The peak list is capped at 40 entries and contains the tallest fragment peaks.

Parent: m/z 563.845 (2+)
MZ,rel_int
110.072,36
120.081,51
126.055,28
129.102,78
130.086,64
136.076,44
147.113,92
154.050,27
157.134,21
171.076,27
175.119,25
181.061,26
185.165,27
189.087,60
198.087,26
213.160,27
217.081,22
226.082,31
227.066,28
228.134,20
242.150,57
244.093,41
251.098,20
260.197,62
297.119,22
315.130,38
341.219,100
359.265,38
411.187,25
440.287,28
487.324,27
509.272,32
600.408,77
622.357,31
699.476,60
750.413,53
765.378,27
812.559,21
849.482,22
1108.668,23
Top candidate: QDALVLQVIK
Estimated confidence: 0.99
Matched intensity: 70% | Observed mass: 1125.675 Da
Fragment assignments:
m/z 129.102: y1-H2O
m/z 130.086: y1-NH3
m/z 147.113: y1
m/z 185.165: int(LV-CO)
m/z 213.160: int(LV)
m/z 226.082: b2-H2O
m/z 227.066: b2-NH3
m/z 228.134: int(QV)
m/z 242.150: int(LQ)
m/z 244.093: b2
m/z 260.197: y2
m/z 297.119: b3-H2O
m/z 315.130: b3
m/z 341.219: int(VLQ)
m/z 359.265: y3
m/z 411.187: b4-NH3
m/z 440.287: int(VLQV)
m/z 487.324: y4
m/z 509.272: b5-H2O
m/z 600.408: y5
m/z 622.357: b6-H2O
m/z 699.476: y6
m/z 750.413: b7-H2O
m/z 812.559: y7
m/z 849.482: b8-H2O

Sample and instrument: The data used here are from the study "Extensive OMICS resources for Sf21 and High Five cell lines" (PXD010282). The study covers Spodoptera frugiperda and Trichoplusia ni. Enzymatic digestion was performed using trypsin. Fragment m/z values are singly charged equivalents where a charge could be assigned, and as recorded otherwise.